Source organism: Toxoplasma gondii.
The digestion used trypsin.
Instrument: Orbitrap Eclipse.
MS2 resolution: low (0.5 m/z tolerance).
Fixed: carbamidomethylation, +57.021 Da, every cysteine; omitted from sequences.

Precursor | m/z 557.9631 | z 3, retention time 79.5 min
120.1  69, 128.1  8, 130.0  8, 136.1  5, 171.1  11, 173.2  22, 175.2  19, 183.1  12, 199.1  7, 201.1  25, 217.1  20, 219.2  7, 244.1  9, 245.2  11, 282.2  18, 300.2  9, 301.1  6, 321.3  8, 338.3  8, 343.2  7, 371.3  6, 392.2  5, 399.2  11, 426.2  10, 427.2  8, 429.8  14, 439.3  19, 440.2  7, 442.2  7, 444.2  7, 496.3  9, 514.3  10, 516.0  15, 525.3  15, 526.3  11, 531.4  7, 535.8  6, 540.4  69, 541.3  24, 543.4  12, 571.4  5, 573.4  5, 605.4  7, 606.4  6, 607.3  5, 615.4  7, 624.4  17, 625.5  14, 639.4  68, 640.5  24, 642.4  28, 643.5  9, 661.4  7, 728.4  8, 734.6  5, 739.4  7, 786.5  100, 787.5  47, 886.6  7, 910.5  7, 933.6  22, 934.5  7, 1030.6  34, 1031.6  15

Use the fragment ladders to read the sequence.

Neutral precursor mass: 1670.867 Da, from m/z 557.9631 at charge 3+.

y ladder (C-terminus first), start = water + proton (19.018):
y1 175.2: +156.2 = R
y2 338.3: +163.1 = Y
y3 439.3: +101.0 = T
y4 540.4: +101.1 = T
y5 639.4: +99.0 = V
y6 786.5: +147.1 = F
y7 933.6: +147.1 = F
y8 1030.6: +97.0 = P
Remainder from the last y ion to MH+: 641.3 = unidentified residues

b series, read from the N-terminus, beginning at a proton (1.007):
b2 201.1: +200.1 = a gap, perhaps A + E, or L/I + S, or T + V
b3 300.2: +99.1 = V
b4 399.2: +99.0 = V
b5 514.3: +115.1 = D
b6 642.4: +128.1 = K/Q
b7 739.4: +97.0 = P
b8 886.6: +147.2 = F

Together the steps give {200.1}VVD(K/Q)PFFVTTYR, with each open stretch written as its mass.

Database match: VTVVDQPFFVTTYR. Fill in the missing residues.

200.1 Da is VT, whose residues add up to 200.116.
Whole peptide: calculated 1670.867 Da, measured 1670.867.

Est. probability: 0.99
Interpreted peaks:
- 120.1: Imm-F
- 136.1: Imm-Y
- 173.2: a2+
- 175.2: y1+
- 183.1: b2-H2O+
- 201.1: b2+
- 282.2: b3-H2O+
- 300.2: b3+
- 321.3: y2-NH3+
- 338.3: y2+
- 371.3: a4+
- 399.2: b4+
- 439.3: y3+
- 440.2: y3+ iso1
- 496.3: b5-H2O+
- 514.3: b5+
- 516.0: y8++
- 540.4: y4+
- 541.3: y4+ iso1
- 624.4: b6-H2O+
- 639.4: y5+
- 640.5: y5+ iso1
- 642.4: b6+
- 643.5: b6+ iso1
- 739.4: b7+
- 786.5: y6+
- 787.5: y6+ iso1
- 886.6: b8+
- 933.6: y7+
- 934.5: y7+ iso1
- 1030.6: y8+
- 1031.6: y8+ iso1